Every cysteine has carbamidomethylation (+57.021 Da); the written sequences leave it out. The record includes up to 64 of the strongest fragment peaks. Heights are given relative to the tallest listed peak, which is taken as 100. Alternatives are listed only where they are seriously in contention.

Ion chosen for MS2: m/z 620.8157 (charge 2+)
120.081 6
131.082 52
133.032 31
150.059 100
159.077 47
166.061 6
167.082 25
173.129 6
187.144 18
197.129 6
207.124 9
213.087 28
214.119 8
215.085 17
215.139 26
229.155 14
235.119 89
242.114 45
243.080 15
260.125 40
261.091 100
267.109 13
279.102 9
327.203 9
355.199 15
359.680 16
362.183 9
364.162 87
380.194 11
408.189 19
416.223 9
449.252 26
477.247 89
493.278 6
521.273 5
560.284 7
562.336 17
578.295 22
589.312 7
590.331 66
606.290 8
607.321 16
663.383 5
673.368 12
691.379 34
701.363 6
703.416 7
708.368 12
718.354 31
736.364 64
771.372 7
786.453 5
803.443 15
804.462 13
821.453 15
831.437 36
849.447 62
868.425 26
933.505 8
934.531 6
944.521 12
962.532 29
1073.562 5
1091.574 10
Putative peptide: SATLPHEILEM
Confidence: confident
PTMs: none
Formula: C54H89N13O18S
Monoisotopic mass: 1239.6169 Da
Cleavages seen: 9 of 10
Neutral mass: 1239.617 Da
Order not shown by the fragments: S1-A2
Peak assignments: {"a2+": 131.082, "y1+": 150.059, "b2+": 159.077, "TL-CO internal": 187.144, "TL-H2O internal": 197.129, "PH-CO internal": 207.124, "TL internal": 215.139, "PH internal": 235.119, "b3-H2O+": 242.114, "b3+": 260.125, "y2-H2O+": 261.091, "HE internal": 267.109, "y2+": 279.102, "b4-H2O+": 355.199, "b7-H2O++": 359.680, "HEI-H2O internal": 362.183, "PHE internal": 364.162, "HEI internal": 380.194, "b8-H2O++": 416.223, "TLPH internal": 449.252, "LPHE internal": 477.247, "HEIL internal": 493.278, "b6-H2O+": 589.312, "PHEIL internal": 590.331, "b6+": 607.321, "a7+": 708.368, "b7-H2O+": 718.354, "b7+": 736.364, "y6+": 771.372, "a8+": 821.453, "b8-H2O+": 831.437, "b8+": 849.447, "y7+": 868.425, "a9+": 934.531, "b9-H2O+": 944.521, "b9+": 962.532, "b10-H2O+": 1073.562, "b10+": 1091.574}

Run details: The sample comes from Caenorhabditis elegans. Sample conditions: strain: syp-4::ha(ie29); gfp::cosa-1(meIs8); genotype: HA-tagged SYP-4, GFP-tagged COSA-1; material: meiotic nuclei from germline; time: young adult (48 hours after L1); medium: peptone-enriched nematode growth medium with E. coli OP50; treatment: bait: anti-HA antibody (SYP-4::HA); extract: anti-HA immunoprecipitation, in-gel digestion. Digestion enzyme: chymotrypsin.